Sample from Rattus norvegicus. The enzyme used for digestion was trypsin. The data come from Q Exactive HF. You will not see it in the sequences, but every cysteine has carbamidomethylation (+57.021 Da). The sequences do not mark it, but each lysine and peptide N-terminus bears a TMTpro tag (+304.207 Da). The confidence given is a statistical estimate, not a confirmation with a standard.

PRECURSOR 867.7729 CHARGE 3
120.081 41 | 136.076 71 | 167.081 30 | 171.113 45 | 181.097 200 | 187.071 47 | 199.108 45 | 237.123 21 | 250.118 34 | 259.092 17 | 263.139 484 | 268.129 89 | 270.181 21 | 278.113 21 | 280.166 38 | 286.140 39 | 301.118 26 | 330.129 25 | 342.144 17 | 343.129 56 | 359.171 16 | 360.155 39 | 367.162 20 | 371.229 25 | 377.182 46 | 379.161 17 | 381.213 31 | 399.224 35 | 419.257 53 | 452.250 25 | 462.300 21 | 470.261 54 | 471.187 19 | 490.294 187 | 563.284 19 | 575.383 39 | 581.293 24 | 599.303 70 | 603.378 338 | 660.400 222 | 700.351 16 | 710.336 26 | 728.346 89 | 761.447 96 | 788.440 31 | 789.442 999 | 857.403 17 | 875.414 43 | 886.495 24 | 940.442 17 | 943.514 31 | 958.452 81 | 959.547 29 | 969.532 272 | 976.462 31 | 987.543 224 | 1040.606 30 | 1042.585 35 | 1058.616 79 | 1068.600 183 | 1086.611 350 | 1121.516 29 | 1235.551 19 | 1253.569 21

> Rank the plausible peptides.
- NAIGEPTVPSTLAEEFTYNPF | firm, 99%

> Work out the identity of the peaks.
789.44: b5
263.14: y2
1086.61: b8
603.38: b3
969.53: b7-H2O
987.54: b7
660.40: b4
181.10: internal-PT-H2O
490.29: b2
1068.60: b8-H2O
761.45: a5
268.13: internal-PST-H2O
1058.62: a8
136.08: imm Y
599.30: internal-PSTLAE
470.26: internal-PSTLA
419.26: b1
187.07: internal-GE
377.18: y3
171.11: internal-IG
199.11: internal-PT
120.08: imm F
286.14: internal-PST
575.38: a3
360.16: y3-NH3
399.22: internal-PSTL
250.12: internal-YN-CO
959.55: a7
330.13: internal-AEE
886.50: b6
278.11: internal-YN
462.30: a2
379.16: internal-TYN
259.09: internal-EE
359.17: y3-H2O

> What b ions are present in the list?
b1, b2, b3, b4, b5, b6, b7 and b8.

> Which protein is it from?
Hydroxyacylglutathione hydrolase, mitochondrial (Hagh, O35952), residues 253 to 273.